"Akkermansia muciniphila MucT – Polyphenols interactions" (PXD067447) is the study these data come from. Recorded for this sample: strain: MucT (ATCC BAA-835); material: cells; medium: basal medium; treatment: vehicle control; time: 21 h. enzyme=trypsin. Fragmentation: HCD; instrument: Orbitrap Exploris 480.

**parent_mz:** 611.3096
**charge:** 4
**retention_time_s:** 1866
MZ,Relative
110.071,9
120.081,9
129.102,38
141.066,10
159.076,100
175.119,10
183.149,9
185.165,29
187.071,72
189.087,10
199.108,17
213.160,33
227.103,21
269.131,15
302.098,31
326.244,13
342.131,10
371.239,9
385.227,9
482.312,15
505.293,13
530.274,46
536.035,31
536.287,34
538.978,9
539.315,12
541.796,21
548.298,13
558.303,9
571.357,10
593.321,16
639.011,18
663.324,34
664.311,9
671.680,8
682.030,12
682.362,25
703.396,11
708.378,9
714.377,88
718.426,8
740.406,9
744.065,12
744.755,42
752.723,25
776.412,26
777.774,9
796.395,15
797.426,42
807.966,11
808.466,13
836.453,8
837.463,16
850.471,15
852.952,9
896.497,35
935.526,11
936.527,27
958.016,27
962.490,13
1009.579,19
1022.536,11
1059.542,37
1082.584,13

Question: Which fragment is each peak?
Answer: 548.298: y4, 663.324: y5 +D, 776.412: y6 +I, 962.490: y7 +W, 1059.542: y8 +P, 530.274: y8++, 850.471: y14++, 958.016: y16++ +SQ, 639.011: y16+++, 1022.536: y17++ +E, 682.030: y17+++, 714.377: y18+++ +P, 536.035: y18++++, 752.723: y19+++ +D, 187.071: b2 +DA, 302.098: b3 +D, 129.102: y1-H2O, 159.076: a2, 199.108: internal-PE-CO, 227.103: internal-PE, 342.131: internal-DPE, 536.287: y18++++ isotope, 682.362: y17+++ isotope

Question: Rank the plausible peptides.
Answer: DADPESQAAKKLEPWIDNMRK
Confidence: 0.99
Probably co-isolated: VLIVGDILHSR (2+), giving 175.119: y1, 213.160: b2, 326.244: b3, 740.406: y6, 797.426: y7, 896.497: y8, 1009.579: y9